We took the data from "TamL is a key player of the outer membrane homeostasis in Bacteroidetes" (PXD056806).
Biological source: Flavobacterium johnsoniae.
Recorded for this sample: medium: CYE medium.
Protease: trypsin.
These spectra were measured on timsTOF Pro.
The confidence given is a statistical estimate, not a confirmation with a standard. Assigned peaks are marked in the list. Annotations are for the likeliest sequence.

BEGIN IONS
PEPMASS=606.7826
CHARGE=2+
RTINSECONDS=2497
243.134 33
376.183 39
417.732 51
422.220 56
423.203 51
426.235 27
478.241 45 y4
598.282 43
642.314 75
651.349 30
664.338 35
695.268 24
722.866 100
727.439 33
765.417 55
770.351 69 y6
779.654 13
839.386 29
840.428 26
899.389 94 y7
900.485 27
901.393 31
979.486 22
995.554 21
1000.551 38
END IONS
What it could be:
1. EAIEEYMATR (0.90)
Chemical formula: C51H81N13O19S
Cleavages seen: 3 of 9
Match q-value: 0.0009
From protein: Filamentation induced by cAMP protein Fic (Fjoh_4508, A5FBB3)
Protein positions: 304-313
Neutral mass: 1211.551 Da
Order not shown by the fragments: E1-I3, E5-Y6, M7-R10